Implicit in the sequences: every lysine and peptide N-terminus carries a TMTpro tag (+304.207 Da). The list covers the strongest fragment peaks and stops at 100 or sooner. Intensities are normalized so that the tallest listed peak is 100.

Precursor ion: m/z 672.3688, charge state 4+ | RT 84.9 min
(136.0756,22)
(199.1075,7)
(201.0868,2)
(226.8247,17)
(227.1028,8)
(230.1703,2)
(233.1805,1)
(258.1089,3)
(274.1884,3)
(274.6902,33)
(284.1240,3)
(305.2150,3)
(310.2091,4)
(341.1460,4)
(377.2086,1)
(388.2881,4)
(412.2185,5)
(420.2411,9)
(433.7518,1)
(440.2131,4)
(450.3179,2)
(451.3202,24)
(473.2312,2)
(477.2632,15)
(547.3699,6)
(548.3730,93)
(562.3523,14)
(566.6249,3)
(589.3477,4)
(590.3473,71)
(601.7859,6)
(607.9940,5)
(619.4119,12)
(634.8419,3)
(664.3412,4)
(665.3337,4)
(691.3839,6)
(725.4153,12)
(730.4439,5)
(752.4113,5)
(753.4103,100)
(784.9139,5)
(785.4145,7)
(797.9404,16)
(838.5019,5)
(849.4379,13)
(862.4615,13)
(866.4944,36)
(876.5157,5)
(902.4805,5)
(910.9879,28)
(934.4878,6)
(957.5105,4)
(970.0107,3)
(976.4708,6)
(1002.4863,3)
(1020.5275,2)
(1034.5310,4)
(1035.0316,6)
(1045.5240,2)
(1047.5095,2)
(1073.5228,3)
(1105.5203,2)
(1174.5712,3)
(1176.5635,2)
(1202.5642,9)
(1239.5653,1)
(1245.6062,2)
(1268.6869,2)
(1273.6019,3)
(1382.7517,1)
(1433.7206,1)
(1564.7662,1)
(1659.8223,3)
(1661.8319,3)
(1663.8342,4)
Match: DGIYLPEGGVIQEIGAEAPK with a sodium ion in place of a proton (+21.982 Da); the site is not settled
Match confidence: very likely, 90%
Alternative assignments: none
Protein: Copper-containing nitrite reductase (Bd2608, Q6MK08) | Residues: 335-354 | Protein's organism: Bdellovibrio bacteriovorus | Observed mass: 2685.446 Da
Assignments: 451.3202 (y1); 548.3730 (y2); 274.6902 (y2^2); 619.4119 (y3); 310.2091 (y3^2); 876.5157 (y6); 1268.6869 (y9); 634.8419 (y9^2); 691.3839 (y10^2); 797.9404 (y13^2); 862.4615 (y14^2); 910.9879 (y15^2); 420.2411 (b1); 477.2632 (b2); 590.3473 (b3); 753.4103 (b4); 866.4944 (b5); 730.4439 (y4-18); 902.4805 (y15-17^2); 562.3523 (a3); 725.4153 (a4); 838.5019 (a5); 199.1075 (int(PE-28)); 201.0868 (int(AE)); 227.1028 (int(PE)); 258.1089 (int(GAE)); 284.1240 (int(PEG)); 341.1460 (int(PEGG)); 440.2131 (int(PEGGV)); 136.0756 (Imm-Y); 305.2150 (whole tag)

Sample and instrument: Digestion of the proteins employed trypsin. The data come from Orbitrap Fusion Lumos.